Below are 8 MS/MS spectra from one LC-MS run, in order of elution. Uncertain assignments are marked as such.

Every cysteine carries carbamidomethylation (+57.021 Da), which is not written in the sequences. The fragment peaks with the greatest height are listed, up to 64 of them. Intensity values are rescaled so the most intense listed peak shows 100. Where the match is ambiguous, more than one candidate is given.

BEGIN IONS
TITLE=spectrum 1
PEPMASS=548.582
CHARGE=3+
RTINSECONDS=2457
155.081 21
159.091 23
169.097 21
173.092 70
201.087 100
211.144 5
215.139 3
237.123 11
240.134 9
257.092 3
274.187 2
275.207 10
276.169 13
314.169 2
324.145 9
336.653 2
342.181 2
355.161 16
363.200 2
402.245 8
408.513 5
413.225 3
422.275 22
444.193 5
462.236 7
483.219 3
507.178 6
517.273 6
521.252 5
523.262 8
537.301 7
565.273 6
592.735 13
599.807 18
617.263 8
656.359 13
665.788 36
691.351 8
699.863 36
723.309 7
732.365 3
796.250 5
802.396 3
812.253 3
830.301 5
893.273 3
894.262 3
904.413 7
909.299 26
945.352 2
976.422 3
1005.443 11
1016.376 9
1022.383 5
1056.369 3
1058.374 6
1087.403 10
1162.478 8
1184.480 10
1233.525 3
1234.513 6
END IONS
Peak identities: {"b2": 201.09, "a2": 173.09, "y11²⁺": 665.79, "y3": 422.28, "internal PAAD": 355.16, "y2": 275.21, "internal PAA": 240.13, "y10²⁺": 617.26, "y9": 1162.48, "y4": 537.30, "y11³⁺": 444.19, "y7": 976.42, "internal PAADQ": 483.22, "y10": 1233.53, "b3": 314.17}
Likeliest peptide: AELPAADQCEDFKK with a sodium ion in place of a proton (+21.982 Da); the site is not settled, fairly high, 90%

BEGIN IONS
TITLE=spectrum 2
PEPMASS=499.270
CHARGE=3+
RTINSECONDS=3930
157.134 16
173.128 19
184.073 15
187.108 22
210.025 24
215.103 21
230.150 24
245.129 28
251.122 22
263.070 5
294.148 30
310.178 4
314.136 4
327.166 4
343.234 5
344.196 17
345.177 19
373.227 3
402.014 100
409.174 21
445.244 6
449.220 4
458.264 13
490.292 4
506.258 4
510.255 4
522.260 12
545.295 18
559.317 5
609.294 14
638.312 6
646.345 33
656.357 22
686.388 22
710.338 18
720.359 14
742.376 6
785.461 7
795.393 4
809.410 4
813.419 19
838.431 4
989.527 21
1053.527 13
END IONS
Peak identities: {"y6-CH4SO": 646.35, "y2": 294.15, "y2-CH4SO": 230.15, "a2": 187.11, "b6": 686.39, "y3": 409.17, "y9-CH4SO": 989.53, "b2": 215.10, "y3-CH4SO": 345.18, "y5-CH4SO": 545.30, "y6": 710.34, "internal PFV": 344.20, "y5": 609.29, "y4-CH4SO": 458.26, "y9": 1053.53, "y4": 522.26, "b7": 785.46, "internal PFVT": 445.24, "y7": 809.41, "internal KPF": 373.23}
Likeliest peptide: VDVKPFVTSIDM[+15.9949]K at M+1, high, 99%
Elemental formula: C67H111N15O21S | Monoisotopic mass: 1493.7800 Da

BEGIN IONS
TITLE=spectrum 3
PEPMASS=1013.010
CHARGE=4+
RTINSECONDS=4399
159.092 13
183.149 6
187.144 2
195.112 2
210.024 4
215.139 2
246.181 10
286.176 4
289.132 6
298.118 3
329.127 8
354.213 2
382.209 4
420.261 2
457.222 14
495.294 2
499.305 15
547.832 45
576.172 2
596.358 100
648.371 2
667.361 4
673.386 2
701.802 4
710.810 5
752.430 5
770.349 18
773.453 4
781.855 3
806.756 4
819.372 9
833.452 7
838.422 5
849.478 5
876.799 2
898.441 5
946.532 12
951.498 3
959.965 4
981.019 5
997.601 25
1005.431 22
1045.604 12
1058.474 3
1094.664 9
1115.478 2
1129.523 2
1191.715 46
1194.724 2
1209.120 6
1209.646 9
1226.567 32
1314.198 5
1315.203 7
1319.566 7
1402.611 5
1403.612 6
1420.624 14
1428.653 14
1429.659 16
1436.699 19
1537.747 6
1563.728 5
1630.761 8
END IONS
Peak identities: {"y11²⁺": 596.36, "y11": 1191.72, "y10²⁺": 547.83, "y9": 997.60, "b9": 1005.43, "y9²⁺": 499.31, "internal PACK": 457.22, "b12": 1420.62, "b25²⁺": 1428.65, "Imm-W": 159.09, "y2": 246.18, "b7": 819.37, "y10": 1094.66, "internal PAC": 329.13, "b14": 1630.76, "b11": 1319.57, "y22²⁺": 1209.12, "b12-NH3": 1403.61, "internal CK": 289.13, "y24²⁺": 1314.20, "b12²⁺": 710.81, "y18²⁺": 981.02, "b12-H2O": 1402.61, "internal PLPACK": 667.36, "internal PQGV": 382.21, "b12-H2O²⁺": 701.80, "internal PP": 195.11, "y6": 673.39, "internal PPPKVE": 648.37, "internal PPPK": 420.26, "internal PQGVI": 495.29, "internal KPQ": 354.21}
Likeliest peptide: KTVTCNDGEWQTPLPACKPQGVICDPPPKVENAIVK at M+2, fairly high, 90%
Elemental formula: C176H284N48O55S3 | Monoisotopic mass: 4046.0064 Da

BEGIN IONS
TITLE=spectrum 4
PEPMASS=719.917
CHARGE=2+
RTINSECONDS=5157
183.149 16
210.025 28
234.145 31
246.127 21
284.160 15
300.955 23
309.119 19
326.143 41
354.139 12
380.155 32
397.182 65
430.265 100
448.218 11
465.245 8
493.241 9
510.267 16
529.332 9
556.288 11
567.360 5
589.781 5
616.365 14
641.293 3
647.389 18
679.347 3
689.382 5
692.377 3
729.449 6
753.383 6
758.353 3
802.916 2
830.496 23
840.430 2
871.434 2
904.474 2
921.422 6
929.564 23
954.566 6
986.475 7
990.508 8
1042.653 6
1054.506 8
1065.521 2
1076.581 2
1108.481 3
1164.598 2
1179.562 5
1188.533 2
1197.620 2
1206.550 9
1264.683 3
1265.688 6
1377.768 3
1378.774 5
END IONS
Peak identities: {"y4": 430.27, "b4": 397.18, "b3": 326.14, "b4-NH3": 380.16, "y2": 234.15, "y8": 830.50, "y9": 929.56, "b3-NH3": 309.12, "b5": 510.27, "internal SVP": 284.16, "y6": 616.37, "b5-NH3": 493.24, "y5": 529.33, "y10": 1042.65, "y7": 729.45, "b7-H2O": 692.38}
Likeliest peptide: [+26.0157]-QGNALVTLSVPVSK, fairly high, 90%
Monoisotopic mass: 1437.8191 Da

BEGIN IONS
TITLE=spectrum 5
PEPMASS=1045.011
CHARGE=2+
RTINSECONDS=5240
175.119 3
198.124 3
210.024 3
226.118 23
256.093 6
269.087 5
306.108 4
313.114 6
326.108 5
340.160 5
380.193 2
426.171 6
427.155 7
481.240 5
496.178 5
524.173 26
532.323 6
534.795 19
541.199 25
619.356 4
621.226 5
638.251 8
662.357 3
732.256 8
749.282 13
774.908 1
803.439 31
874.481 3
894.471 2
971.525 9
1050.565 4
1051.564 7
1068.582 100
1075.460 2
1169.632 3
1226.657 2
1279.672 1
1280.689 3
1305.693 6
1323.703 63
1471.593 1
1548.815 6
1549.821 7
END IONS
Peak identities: {"y10": 1068.58, "y13": 1323.70, "y7": 803.44, "b6-NH3": 524.17, "b6": 541.20, "internal PQ": 226.12, "y10²⁺": 534.80, "b8-NH3": 749.28, "y9": 971.53, "b7": 638.25, "b5": 427.16, "y15 M+1": 1549.82, "y10-NH3": 1051.56, "y15": 1548.82, "y13-H2O": 1305.69, "y4": 532.32, "b3": 256.09, "b4": 313.11, "internal N[-17.0265]GGN": 326.11, "internal PQPGT": 481.24, "b7-NH3": 621.23, "internal NPQ": 340.16, "y10-H2O": 1050.57, "y5": 619.36, "y13²⁺": 662.36, "y11": 1169.63, "internal PQ-CO": 198.12, "y1": 175.12, "y8": 874.48, "internal PQPG": 380.19, "y12": 1226.66, "y15²⁺": 774.91}
Likeliest peptide: TN[-17.0265]GGNNPQPGTPPAPSSPFLR, medium, 65%; TNGGNN[-17.0265]PQPGTPPAPSSPFLR, very low, 5%

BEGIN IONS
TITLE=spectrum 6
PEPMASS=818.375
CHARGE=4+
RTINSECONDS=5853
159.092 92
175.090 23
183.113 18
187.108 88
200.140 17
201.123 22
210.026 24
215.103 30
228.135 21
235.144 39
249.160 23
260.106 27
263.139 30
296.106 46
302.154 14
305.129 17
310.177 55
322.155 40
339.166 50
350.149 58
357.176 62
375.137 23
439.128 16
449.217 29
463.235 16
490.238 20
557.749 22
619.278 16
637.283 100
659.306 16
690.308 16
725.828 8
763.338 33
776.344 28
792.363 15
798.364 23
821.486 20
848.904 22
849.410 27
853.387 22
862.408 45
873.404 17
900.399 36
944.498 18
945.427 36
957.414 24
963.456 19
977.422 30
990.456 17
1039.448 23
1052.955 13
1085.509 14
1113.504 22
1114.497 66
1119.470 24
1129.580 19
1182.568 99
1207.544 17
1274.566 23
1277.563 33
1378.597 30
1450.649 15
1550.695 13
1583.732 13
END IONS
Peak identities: {"Imm-W": 159.09, "y2": 310.18, "a2": 235.14, "b2": 263.14, "b3": 449.22, "y14²⁺ M+1": 849.41, "y10": 1274.57, "y19²⁺": 1113.50, "y14²⁺": 848.90, "y7": 853.39, "y8": 990.46, "y21²⁺": 1207.54, "y5": 659.31, "internal WYL": 463.24, "y13²⁺": 792.36, "internal LMG": 302.15, "y13": 1583.73}
Likeliest peptide: VYWYLMGMGN[+0.9840]EIDIHTAHFHGHSFDYK at M+1, low, 60%; VYWYLMGMGNEIDIHTAHFHGHSFDYK at M+2, very low, 25%

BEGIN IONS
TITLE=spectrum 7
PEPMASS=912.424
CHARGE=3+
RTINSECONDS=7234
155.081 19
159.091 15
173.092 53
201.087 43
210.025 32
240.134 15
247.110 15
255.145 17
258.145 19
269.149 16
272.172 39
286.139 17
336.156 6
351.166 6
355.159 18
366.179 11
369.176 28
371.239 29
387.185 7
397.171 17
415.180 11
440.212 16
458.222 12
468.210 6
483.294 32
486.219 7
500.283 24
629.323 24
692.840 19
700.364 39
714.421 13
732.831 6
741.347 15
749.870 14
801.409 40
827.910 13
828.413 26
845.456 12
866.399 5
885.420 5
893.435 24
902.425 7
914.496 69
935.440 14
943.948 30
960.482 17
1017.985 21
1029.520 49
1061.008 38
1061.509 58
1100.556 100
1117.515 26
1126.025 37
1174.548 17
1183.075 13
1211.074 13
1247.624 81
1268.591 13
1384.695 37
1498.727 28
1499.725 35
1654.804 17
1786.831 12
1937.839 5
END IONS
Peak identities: {"y10": 1100.56, "y11": 1247.62, "y8": 914.50, "y19²⁺ M+1": 1061.51, "a2": 173.09, "y9": 1029.52, "b2": 201.09, "y7": 801.41, "y2": 272.17, "y6": 700.36, "y19²⁺": 1061.01, "y12": 1384.70, "y13 M+1": 1499.73, "y17²⁺": 943.95, "y3": 371.24, "y13": 1498.73, "y5": 629.32, "y16²⁺": 893.44, "y4": 500.28, "y12²⁺": 692.84, "y2-NH3": 255.15, "internal N[+0.9840]GL": 286.14, "y15": 1654.80, "y13-NH3²⁺": 741.35, "y17-NH3²⁺": 935.44, "y13²⁺": 749.87, "y15²⁺": 827.91, "a5": 458.22, "internal EN[+0.9840]GL": 415.18, "b5": 486.22, "internal GLES": 387.19, "b5-H2O": 468.21, "internal SFT": 336.16}
Likeliest peptide: AEN[+0.9840]GLESFTMGVNHFADLTAEEVPR, medium, 65%

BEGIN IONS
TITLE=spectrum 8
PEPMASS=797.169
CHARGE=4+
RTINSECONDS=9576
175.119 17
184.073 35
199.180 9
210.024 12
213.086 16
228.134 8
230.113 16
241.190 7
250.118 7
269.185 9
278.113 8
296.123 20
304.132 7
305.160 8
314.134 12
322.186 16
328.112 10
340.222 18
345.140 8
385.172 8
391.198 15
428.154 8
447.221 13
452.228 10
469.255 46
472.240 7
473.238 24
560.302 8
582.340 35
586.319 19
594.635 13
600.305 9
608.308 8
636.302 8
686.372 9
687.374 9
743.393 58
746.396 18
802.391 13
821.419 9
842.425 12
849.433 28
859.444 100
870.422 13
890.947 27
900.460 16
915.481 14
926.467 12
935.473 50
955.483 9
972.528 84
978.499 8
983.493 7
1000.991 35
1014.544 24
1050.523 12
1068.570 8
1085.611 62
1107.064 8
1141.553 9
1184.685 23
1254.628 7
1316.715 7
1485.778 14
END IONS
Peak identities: {"y6": 859.44, "y7": 972.53, "y8": 1085.61, "b13²⁺": 743.39, "b17²⁺": 935.47, "y3": 469.26, "y4": 582.34, "b18²⁺": 1000.99, "b15²⁺": 849.43, "b16-H2O²⁺": 890.95, "b9": 1014.54, "b4": 473.24, "y9": 1184.69, "internal PDT-H2O": 296.12, "b5": 586.32, "y1": 175.12, "y2": 322.19, "b2-NH3": 213.09, "b2": 230.11, "internal INY": 391.20, "b13": 1485.78, "b8": 915.48, "b7": 802.39, "b19²⁺": 1050.52, "b17-H2O²⁺": 926.47, "internal PDT": 314.13, "y6-NH3": 842.43, "b3-NH3": 328.11, "y3-NH3": 452.23, "b16³⁺": 600.31, "b3": 345.14, "internal NY": 278.11, "internal IN": 228.13, "y2-NH3": 305.16, "internal PDTA": 385.17, "b20²⁺": 1107.06, "internal KDLD": 472.24, "internal TAM": 304.13, "internal NY-CO": 250.12}
Likeliest peptide: TQDKITDIVKDLDPDTAMVLINYIFFR at M+1, high, 99%
Elemental formula: C145H230N34O44S | Monoisotopic mass: 3183.6526 Da

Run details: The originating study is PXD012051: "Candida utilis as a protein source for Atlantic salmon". The sample analysed here came from Salmo salar. Atlantic salmon were fed a fishmeal control diet or diets with soybean meal and/or Candida utilis yeast to study distal intestine responses and plasma proteome changes. Plasma from four fish per diet (fishmeal, soybean meal, soybean meal plus 200 g/kg C. utilis, fishmeal plus 200 g/kg C. utilis) was sampled after 30 days of feeding and analysed by label-free proteomics. Experimental condition: material: blood plasma. Proteolysis was carried out with trypsin. The instrument used was Q Exactive.